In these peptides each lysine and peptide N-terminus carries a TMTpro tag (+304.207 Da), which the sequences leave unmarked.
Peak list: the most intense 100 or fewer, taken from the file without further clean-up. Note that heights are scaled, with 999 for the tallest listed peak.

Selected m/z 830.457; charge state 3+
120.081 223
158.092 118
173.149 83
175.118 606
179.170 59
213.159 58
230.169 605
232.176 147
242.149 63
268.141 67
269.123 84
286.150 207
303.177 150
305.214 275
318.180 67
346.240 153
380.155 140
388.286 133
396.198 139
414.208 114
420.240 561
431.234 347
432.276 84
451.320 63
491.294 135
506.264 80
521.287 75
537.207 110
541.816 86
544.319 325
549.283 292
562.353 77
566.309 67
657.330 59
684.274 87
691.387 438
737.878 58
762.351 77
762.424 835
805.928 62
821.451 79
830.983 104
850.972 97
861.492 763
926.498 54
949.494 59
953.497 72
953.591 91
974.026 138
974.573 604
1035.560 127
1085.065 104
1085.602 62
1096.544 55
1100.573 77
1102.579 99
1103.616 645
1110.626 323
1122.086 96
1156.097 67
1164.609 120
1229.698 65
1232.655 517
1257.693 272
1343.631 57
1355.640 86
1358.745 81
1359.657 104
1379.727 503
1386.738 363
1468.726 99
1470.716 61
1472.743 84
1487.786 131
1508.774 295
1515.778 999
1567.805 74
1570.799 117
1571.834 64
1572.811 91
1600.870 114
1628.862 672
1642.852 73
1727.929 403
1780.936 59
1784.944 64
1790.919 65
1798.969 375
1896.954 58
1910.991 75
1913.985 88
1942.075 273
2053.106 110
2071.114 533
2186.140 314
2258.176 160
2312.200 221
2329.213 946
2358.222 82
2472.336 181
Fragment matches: y1+ +R (175.12), y2+ +Q (303.18), y3+ +Q (431.23), y4+ +I (544.32), y5+ +F (691.39), y6+ +A (762.42), y7+ +V (861.49), y8+ +L (974.57), y9+ +E (1103.62), y10+ +E (1232.66), y11+ +F (1379.73), y12+ +E (1508.77), y14++ +EK (1035.56), b1+ +D (420.24), b2+ +E (549.28), b3++ +K (491.29), b4+ +E (1110.63), b5+ +F (1257.69), b6+ +E (1386.74), b7+ +E (1515.78), b8+ +L (1628.86), b9+ +V (1727.93), b10+ +A (1798.97), y1-NH3+ (158.09), y2-NH3+ (286.15), y3-NH3+ (414.21), y9-H2O+ (1085.60), b8-H2O++ (805.93), a2+ (521.29), a3+ (953.59), a5+ (1229.70), a6+ (1358.75), a7+ (1487.79), a8+ (1600.87), int(LV) (213.16), int(IQ) (242.15), int(VAF) (318.18), int(EK) (562.35), immonium F (120.08), whole tag (305.21)
Possible sequences:
1. DEKEFEELVAFIQQR (confidence 0.99)
Protein: Titin (Ttn, A2ASS6)
Protein positions: 9523-9537
Organism: Mus musculus
Precursor neutral mass: 2488.349 Da
Stretches of unproven order: none

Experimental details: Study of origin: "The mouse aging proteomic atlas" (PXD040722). The material is from Mus musculus. Conditions of this sample: strain: C57BL/6J; genotype: wild type; mixed in run: ages 6, 15, 24 and 30 months. Proteolysis: trypsin. Mass spectrometer used: Orbitrap Fusion Lumos.